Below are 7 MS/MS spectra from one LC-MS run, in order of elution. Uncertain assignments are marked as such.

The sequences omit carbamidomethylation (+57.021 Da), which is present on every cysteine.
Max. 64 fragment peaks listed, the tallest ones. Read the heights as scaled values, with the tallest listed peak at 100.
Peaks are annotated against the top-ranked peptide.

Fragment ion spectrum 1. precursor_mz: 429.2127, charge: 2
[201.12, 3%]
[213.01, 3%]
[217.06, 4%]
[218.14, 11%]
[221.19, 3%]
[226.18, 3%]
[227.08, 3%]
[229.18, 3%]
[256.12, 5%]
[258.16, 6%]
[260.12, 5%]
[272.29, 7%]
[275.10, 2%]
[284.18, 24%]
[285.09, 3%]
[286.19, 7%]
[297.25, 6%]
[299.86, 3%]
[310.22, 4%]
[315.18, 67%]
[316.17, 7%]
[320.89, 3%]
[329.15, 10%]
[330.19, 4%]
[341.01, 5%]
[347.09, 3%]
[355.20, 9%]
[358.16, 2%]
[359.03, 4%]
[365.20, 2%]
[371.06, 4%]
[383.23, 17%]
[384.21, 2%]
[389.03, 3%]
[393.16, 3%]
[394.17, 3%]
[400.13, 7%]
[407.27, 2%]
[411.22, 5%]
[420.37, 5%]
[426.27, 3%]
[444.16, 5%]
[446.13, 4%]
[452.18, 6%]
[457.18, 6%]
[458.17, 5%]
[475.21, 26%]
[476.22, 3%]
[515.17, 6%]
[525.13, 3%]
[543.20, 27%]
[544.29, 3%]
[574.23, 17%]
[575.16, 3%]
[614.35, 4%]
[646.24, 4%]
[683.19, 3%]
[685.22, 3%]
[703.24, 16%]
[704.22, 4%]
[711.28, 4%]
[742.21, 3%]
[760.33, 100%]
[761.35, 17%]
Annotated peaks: 218.14 -> y2, 315.18 -> y3, 475.21 -> y4, 574.23 -> y5, 703.24 -> y6, 760.33 -> y7, 284.18 -> b3, 383.23 -> b4, 543.20 -> b5, 711.28 -> b7, 201.12 -> y2-NH3, 365.20 -> b4-H2O, 256.12 -> a3, 355.20 -> a4, 384.21 -> b4 iso1, 476.22 -> y4 iso1, 544.29 -> b5 iso1, 575.16 -> y5 iso1, 704.22 -> y6 iso1, 761.35 -> y7 iso1
Possible identities: {"PGEVCPAK": "99%"}
Modified residues: only the fixed ones | Mass error: -0.5 ppm | Bond coverage: 7 of 7 | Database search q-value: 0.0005 | Neutral mass: 856.411 Da

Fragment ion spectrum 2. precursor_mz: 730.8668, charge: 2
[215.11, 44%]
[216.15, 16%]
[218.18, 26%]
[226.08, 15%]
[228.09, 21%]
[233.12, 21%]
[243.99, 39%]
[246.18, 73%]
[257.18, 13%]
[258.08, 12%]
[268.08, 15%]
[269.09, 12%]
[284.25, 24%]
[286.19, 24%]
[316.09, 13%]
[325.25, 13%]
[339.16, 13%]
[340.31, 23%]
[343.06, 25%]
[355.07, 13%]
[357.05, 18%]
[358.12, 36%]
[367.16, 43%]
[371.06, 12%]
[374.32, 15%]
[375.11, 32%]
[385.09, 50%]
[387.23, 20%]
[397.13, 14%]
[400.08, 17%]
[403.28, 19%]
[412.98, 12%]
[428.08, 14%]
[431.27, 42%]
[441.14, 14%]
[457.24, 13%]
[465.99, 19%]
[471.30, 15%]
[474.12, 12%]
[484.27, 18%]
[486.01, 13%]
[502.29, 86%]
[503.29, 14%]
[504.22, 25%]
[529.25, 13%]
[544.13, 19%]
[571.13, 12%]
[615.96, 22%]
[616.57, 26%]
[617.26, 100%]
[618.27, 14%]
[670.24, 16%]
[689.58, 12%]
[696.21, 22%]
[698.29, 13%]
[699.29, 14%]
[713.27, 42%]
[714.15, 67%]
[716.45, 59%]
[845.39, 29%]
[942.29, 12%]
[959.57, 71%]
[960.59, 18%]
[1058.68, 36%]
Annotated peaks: 218.18 -> y2, 374.32 -> y4, 431.27 -> y5, 617.26 -> y7, 716.45 -> y8, 845.39 -> y9, 959.57 -> y10, 1058.68 -> y11, 215.11 -> b2, 403.28 -> b4, 284.25 -> b3-H2O, 385.09 -> b4-H2O, 484.27 -> b5-H2O or y6-H2O, 502.29 -> y6 or b5, 618.27 -> y7 iso1, 960.59 -> y10 iso1
Possible identities: {"VDSTVNEVN[Deamidated]AGGVAK": "75%"}
Neutral mass: 1459.719 Da

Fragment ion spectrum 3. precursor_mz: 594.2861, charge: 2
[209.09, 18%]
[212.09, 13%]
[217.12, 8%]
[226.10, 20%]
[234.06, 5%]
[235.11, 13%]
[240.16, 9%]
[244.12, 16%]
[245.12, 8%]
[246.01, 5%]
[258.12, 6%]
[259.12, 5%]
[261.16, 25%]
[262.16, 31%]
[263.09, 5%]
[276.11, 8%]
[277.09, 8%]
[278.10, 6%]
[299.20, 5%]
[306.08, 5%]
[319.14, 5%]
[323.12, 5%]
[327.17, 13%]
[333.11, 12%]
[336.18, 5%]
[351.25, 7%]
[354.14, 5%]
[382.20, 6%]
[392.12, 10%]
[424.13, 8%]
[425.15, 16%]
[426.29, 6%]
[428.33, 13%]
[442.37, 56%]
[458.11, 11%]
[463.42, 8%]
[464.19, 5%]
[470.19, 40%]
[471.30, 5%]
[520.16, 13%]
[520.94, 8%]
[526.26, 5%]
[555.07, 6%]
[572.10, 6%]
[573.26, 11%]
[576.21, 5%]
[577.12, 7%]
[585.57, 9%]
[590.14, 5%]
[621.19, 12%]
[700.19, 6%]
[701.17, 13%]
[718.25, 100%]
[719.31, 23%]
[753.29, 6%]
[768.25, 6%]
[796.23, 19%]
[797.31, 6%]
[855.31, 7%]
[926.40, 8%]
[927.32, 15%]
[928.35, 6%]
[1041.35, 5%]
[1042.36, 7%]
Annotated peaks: 261.16 -> y2, 392.12 -> y3, 520.16 -> y5, 621.19 -> y6, 718.25 -> y7, 855.31 -> y8, 428.33 -> y8++, 926.40 -> y9, 262.16 -> b2, 333.11 -> b3, 470.19 -> b4, 796.23 -> b8, 927.32 -> b9, 1041.35 -> b10, 700.19 -> y7-H2O, 701.17 -> y7-NH3, 234.06 -> a2, 768.25 -> a8, 244.12 -> b2-H2O or y2-NH3, 471.30 -> b4 iso1, 719.31 -> y7 iso1, 797.31 -> b8 iso1, 928.35 -> b9 iso1
Possible identities: {"FNAHPTGAMNK": "99%"}
Modified residues: none | Mass error: +2.0 ppm | Bond coverage: 8 of 10 | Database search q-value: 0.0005 | Neutral mass: 1186.558 Da

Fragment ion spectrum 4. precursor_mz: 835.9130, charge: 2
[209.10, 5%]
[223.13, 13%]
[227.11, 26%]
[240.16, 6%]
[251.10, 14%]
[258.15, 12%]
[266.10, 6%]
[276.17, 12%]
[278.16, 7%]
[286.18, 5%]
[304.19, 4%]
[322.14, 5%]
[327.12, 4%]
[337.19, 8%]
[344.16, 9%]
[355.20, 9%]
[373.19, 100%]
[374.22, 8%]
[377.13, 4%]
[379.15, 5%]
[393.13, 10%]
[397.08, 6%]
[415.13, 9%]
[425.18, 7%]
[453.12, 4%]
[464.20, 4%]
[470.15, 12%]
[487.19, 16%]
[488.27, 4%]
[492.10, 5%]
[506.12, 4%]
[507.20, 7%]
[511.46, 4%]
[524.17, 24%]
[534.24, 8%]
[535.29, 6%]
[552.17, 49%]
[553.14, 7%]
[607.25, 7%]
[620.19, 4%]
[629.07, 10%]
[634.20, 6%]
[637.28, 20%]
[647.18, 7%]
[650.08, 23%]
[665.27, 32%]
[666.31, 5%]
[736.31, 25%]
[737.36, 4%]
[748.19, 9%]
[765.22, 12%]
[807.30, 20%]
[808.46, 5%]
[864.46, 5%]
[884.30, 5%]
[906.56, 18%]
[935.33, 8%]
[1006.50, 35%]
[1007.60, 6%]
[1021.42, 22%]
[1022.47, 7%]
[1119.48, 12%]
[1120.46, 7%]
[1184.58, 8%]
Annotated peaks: 276.17 -> y2, 373.19 -> y3, 487.19 -> y4, 765.22 -> y6, 864.46 -> y7, 935.33 -> y8, 1006.50 -> y9, 1119.48 -> y10, 629.07 -> y11++, 344.16 -> b4, 415.13 -> b5, 552.17 -> b6, 665.27 -> b7, 736.31 -> b8, 807.30 -> b9, 906.56 -> b10, 1021.42 -> b11, 1184.58 -> b12, 258.15 -> y2-H2O, 355.20 -> y3-H2O, 470.15 -> y4-NH3, 327.12 -> b4-NH3, 397.08 -> b5-H2O, 534.24 -> b6-H2O, 647.18 -> b7-H2O, 524.17 -> a6, 637.28 -> a7, 650.08 -> y5 or b13++, 374.22 -> y3 iso1, 488.27 -> y4 iso1, 553.14 -> b6 iso1, 666.31 -> b7 iso1, 737.36 -> b8 iso1, 808.46 -> b9 iso1, 1007.60 -> y9 iso1, 1022.47 -> b11 iso1, 1120.46 -> y10 iso1
Possible identities: {"ASQGAHIAAVDYNPEK": "99%"}
Modified residues: none | Mass error: +3.3 ppm | Bond coverage: 11 of 15 | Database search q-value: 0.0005 | Neutral mass: 1669.811 Da

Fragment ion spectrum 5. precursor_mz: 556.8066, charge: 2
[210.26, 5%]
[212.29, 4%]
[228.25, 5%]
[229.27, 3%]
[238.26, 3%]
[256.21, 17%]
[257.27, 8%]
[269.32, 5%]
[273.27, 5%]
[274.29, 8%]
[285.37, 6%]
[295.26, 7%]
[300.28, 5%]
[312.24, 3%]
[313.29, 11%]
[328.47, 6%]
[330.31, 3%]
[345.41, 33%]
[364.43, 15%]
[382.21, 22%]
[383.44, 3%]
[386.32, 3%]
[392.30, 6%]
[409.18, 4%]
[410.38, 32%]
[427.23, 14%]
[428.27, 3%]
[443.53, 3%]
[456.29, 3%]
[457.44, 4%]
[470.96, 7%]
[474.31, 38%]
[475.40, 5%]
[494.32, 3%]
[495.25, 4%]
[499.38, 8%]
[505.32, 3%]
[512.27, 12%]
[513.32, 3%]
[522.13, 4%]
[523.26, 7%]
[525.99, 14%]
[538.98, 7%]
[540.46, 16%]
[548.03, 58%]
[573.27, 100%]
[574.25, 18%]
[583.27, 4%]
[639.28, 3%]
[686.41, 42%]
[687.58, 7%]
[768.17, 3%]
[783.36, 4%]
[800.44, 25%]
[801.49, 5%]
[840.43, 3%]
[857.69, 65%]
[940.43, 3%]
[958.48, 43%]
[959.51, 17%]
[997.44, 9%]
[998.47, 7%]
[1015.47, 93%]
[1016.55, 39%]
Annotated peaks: 274.29 -> y2, 345.41 -> y3, 474.31 -> y4, 573.27 -> y5, 686.41 -> y6, 800.44 -> y7, 857.69 -> y8, 958.48 -> y9, 1015.47 -> y10, 256.21 -> b3, 313.29 -> b4, 427.23 -> b5, 540.46 -> b6, 639.28 -> b7, 456.29 -> y4-H2O, 840.43 -> y8-NH3, 997.44 -> y10-H2O, 238.26 -> b3-H2O, 295.26 -> b4-H2O, 409.18 -> b5-H2O, 523.26 -> b6-NH3, 228.25 -> a3, 512.27 -> a6, 548.03 -> p-H2O++, 428.27 -> b5 iso1, 475.40 -> y4 iso1, 574.25 -> y5 iso1, 687.58 -> y6 iso1, 801.49 -> y7 iso1, 959.51 -> y9 iso1, 998.47 -> y10-H2O iso1, 1016.55 -> y10 iso1
Possible identities: {"PGTGNIVEAVR": "99%"}
Modified residues: none | Mass error: +0.1 ppm | Bond coverage: 9 of 10 | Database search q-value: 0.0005 | Neutral mass: 1111.599 Da

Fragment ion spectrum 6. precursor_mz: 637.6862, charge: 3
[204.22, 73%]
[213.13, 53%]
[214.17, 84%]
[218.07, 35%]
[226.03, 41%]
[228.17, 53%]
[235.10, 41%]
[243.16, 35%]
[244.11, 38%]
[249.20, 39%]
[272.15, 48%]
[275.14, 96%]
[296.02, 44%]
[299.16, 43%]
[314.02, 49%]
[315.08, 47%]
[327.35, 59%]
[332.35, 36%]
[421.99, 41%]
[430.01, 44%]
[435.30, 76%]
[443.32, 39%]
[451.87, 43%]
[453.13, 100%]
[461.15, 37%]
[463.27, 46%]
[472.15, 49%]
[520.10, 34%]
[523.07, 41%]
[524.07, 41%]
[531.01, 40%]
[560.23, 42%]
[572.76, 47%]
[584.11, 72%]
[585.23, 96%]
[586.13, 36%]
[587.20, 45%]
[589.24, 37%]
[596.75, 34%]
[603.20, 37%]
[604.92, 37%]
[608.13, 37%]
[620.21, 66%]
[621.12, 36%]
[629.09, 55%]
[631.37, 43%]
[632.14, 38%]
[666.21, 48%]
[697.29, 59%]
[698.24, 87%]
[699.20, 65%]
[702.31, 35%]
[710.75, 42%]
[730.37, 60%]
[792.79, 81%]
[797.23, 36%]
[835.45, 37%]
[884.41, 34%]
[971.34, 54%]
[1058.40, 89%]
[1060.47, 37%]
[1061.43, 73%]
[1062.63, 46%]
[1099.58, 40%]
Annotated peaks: 204.22 -> y2, 275.14 -> y3, 730.37 -> y7, 430.01 -> y8++, 572.76 -> y11++, 710.75 -> y13++, 792.79 -> y14++, 228.17 -> b2, 299.16 -> a3, 327.35 -> b3 or b5++, 631.37 -> p-H2O+++
Possible identities: {"VKVYYNGDIKENVLAGK as its M+1 isotope": "98%"}
Modified residues: none | Bond coverage: 8 of 16 | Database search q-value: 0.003 | Neutral mass: 1910.037 Da (M+1 peak)

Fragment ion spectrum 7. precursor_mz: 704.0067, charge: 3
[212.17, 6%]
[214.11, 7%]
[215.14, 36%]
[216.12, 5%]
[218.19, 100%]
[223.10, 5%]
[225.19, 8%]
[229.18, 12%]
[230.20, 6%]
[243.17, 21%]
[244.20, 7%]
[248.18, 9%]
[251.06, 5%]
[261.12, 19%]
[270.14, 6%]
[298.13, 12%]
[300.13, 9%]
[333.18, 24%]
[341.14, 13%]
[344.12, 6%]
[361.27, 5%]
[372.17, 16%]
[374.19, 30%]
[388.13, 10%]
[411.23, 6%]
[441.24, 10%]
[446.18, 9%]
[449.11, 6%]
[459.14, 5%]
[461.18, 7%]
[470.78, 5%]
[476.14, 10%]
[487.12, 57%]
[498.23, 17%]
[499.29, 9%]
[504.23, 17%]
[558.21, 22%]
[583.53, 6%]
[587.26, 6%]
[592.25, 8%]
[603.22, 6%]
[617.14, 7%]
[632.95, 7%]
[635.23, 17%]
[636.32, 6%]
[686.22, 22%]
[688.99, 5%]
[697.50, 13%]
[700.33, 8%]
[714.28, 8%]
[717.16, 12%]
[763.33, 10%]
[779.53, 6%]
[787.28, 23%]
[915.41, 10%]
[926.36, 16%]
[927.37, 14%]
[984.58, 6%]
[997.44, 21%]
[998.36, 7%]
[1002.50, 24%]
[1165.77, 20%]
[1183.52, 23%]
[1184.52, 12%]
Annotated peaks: 248.18 -> y2, 411.23 -> y3, 498.23 -> y4, 635.23 -> y5, 763.33 -> y6, 926.36 -> y7, 997.44 -> y8, 1183.52 -> y9, 592.25 -> y9++, 697.50 -> y11++, 214.11 -> b2, 717.16 -> b7, 617.14 -> y5-H2O, 636.32 -> y5 iso1
Possible identities: {"NVAT[Dehydrated]GEYPIWAYQHSYTK": "55%", "NVATGE[Dehydrated]YPIWAYQHSYTK": "30%"}
Positional isomers that this scan does not fully resolve.
Neutral mass: 2108.998 Da

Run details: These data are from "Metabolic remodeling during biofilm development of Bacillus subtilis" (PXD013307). Organism of origin: Bacillus subtilis subsp. subtilis NCIB 3610 = ATCC 6051 = DSM 10. Sample details: strain: NCIB 3610; material: pellicle biofilm cells; time: 32 h. Peptides were produced with trypsin as the protease. Fragmentation | HCD. Fragment masses are of low resolution, good to about 0.5 m/z.